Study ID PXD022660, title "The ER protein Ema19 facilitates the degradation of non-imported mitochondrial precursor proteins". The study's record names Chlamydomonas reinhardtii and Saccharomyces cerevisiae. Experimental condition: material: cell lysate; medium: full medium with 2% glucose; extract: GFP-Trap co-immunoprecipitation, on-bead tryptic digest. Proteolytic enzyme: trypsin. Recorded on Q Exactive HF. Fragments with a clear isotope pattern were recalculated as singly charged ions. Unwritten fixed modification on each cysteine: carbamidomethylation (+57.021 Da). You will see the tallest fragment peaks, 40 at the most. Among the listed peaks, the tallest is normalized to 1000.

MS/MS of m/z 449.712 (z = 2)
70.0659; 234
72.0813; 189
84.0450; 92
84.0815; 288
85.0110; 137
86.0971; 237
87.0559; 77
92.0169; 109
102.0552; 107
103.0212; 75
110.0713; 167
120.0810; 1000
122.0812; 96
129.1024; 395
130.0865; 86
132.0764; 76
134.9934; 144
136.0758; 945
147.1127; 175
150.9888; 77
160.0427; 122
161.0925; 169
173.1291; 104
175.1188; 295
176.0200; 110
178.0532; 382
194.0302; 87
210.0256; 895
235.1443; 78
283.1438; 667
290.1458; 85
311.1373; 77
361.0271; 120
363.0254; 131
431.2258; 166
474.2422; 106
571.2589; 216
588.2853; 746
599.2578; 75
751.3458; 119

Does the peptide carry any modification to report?
Nope.

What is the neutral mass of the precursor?
The neutral mass is 897.409 Da, from (m/z − 1.00728) × 2.

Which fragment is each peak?
ion	m/z
y(1)	175.1188
y(4)	474.2422
y(5)	588.2853
y(6)	751.3458
b(2)	311.1373
y(5)-NH3	571.2589
a(2)	283.1438
imm. Q-NH3	84.0450
imm. N	87.0559
imm. F	120.0810
imm. Y	136.0758

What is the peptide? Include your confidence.
FYNNGQR, highly likely

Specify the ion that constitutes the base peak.
The signal at m/z 120.0810 is annotated imm. F: the immonium ion of phenylalanine.

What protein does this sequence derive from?
Probable dolichyl-phosphate-mannose--protein mannosyltransferase 7 (PMT7, Q06644, Saccharomyces cerevisiae), residues 444 to 450.

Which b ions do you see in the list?
b2.